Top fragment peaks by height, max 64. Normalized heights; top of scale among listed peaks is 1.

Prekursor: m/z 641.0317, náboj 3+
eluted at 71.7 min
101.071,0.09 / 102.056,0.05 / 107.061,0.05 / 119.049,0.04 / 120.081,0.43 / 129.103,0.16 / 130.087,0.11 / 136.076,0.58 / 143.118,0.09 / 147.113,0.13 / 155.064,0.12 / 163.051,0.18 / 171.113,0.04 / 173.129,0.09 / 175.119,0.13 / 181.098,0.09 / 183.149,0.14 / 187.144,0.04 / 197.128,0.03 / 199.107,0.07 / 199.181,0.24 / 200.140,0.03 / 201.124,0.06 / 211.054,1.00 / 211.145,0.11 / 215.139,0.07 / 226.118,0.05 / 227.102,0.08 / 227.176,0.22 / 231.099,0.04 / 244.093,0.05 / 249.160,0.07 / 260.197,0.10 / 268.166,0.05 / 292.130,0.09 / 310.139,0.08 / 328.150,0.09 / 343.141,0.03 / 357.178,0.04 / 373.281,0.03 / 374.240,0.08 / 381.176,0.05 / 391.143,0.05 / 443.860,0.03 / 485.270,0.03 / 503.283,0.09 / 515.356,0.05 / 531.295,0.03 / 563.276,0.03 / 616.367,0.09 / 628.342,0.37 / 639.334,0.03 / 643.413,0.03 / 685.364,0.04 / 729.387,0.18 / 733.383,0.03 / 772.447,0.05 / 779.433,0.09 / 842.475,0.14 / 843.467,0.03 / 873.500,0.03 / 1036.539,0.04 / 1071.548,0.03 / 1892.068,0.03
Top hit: ILLPETAFYTEQAALLK, probability 0.99
Molecular formula: C91H145N19O26; Calculated monoisotopic mass: 1920.0608 Da; Mass error: +6.5 ppm; Explained intensity: 36%; Bonds covered: 7 of 16; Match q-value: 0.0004; Source protein: Solute-binding protein family 5 domain-containing protein (HMPREF9195_01998, A0AA87TE60); Location: 371-387; Order not shown by the fragments: L3-Y9, T10-E11
Assignments: 147.113 = y_1, 260.197 = y_2, 373.281 = y_3, 187.144 = y_3²⁺, 515.356 = y_5, 643.413 = y_6, 873.500 = y_8, 227.176 = b_2, 129.103 = y_1-H2O, 130.087 = y_1-NH3, 199.181 = a_2, 310.139 = int(PET-H2O), 328.150 = int(PET), 101.071 = imm(Q), 102.056 = imm(E), 120.081 = imm(F), 136.076 = imm(Y)
Further peaks fit a co-eluting peptide: GLPIIAEDLGVITPQVER, charge 3, m/z 640.70; its peaks: 171.113 = b_2, 175.119 = y_1, 268.166 = b_3, 628.342 = y_5, 729.387 = y_6, 842.475 = y_7

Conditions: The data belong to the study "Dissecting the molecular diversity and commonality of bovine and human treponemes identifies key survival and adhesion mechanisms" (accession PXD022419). Experimental condition: material: cell pellet. The digestion used trypsin. Data acquired on Q Exactive.